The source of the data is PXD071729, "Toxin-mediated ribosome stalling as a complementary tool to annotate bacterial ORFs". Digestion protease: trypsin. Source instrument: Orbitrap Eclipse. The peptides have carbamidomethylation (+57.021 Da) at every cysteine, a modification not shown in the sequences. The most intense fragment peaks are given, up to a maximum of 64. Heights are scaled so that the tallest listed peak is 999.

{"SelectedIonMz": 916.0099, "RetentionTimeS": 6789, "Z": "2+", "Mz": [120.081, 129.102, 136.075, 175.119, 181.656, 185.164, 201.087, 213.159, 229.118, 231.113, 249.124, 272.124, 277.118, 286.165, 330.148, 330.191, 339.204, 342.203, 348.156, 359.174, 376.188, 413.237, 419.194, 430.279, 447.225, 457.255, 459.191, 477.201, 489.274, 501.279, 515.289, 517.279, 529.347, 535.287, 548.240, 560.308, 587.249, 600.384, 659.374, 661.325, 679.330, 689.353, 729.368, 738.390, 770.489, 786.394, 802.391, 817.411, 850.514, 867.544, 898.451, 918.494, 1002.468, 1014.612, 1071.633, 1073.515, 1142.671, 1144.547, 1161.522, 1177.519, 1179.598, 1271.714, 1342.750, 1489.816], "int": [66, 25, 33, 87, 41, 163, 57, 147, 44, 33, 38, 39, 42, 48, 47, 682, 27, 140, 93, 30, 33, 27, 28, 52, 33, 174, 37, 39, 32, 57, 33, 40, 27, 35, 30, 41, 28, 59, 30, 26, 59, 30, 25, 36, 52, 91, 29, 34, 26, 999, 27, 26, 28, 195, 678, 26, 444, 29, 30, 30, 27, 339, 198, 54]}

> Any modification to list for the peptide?
No modification to report.

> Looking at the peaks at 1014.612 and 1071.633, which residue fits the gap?
The gap equals 57.021 and corresponds to glycine (G), which has a residue mass of 57.021.

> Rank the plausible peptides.
LVEFAEAGFPGLAVAAIR
Estimated confidence: 99%

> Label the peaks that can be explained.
{"F immonium": 120.081, "y1": 175.119, "a2": 185.164, "int. AE": 201.087, "b2": 213.159, "int. VE": 229.118, "int. EF-CO": 249.124, "int. AEA": 272.124, "int. EF": 277.118, "int. EFA-H2O": 330.148, "int. PGLA": 339.204, "b3": 342.203, "int. EFA": 348.156, "int. GFPG": 359.174, "int. VEF": 376.188, "int. FAEA": 419.194, "y4": 430.279, "int. VEFA": 447.225, "int. EFAE": 477.201, "b4": 489.274, "y5": 529.347, "b5": 560.308, "y6": 600.384, "b6": 689.353, "y8": 770.489, "b8": 817.411, "y9-NH3": 850.514, "y9": 867.544, "y10": 1014.612, "y11": 1071.633, "y12": 1142.671, "y13": 1271.714, "y14": 1342.750, "y15": 1489.816}